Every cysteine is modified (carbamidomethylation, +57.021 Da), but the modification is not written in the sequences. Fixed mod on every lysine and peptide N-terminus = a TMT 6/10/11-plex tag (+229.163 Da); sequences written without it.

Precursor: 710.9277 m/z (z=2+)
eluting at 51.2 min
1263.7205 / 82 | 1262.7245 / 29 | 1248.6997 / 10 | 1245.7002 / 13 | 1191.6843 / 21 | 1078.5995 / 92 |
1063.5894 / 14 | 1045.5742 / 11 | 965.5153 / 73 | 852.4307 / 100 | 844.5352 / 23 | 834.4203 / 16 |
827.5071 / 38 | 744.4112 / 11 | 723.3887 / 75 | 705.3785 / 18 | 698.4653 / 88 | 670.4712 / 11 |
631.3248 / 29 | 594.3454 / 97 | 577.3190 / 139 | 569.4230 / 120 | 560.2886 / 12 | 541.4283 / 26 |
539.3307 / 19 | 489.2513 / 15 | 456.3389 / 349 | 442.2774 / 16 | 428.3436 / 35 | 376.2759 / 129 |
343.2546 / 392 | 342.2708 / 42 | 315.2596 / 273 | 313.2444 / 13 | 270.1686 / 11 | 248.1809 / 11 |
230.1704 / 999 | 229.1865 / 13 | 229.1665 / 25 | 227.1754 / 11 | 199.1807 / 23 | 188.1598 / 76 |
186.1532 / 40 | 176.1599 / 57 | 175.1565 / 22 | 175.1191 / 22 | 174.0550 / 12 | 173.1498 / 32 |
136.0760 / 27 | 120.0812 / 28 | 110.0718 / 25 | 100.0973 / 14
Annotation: int LI-CO (199.1807), int LI (227.1754), whole tag (230.1704), a1 (315.2596), b1 (343.2546), y1 (376.2759), a2 (428.3436), b2 (456.3389), a3 (541.4283), b3 (569.4230), y2-NH3 (577.3190), y2 (594.3454), a4 (670.4712), b4 (698.4653), y3-H2O (705.3785), y3 (723.3887), b5 (827.5071), y4-H2O (834.4203), y4 (852.4307), y5 (965.5153), b6 (1045.5742), y6 (1078.5995)
Leading candidate: ILIEEW[Dioxidation]K [90%]
Modifications: dioxidation on W6
Molecular formula: C61[13C]8H111N11[15N]2O18
Calculated monoisotopic mass: 1419.8379 Da
Intensity explained: 80%
Backbone bonds with an ion: 6 of 6
Species: Mus musculus
Residues the ladder does not order: none

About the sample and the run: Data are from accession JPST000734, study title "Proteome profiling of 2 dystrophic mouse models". The analysed material came from Mus musculus. The sample: strain: C57BL/6 background; material: tibialis anterior muscle; health: mixed: healthy and Duchenne muscular dystrophy models; time: 80 weeks of age; multiplexed genotypes: wild type, mdx, mdx52 (3 mice each); fraction: IEF fraction 58. Protease for the digest: trypsin. Fragment spectra were generated by HCD and measured on Q Exactive.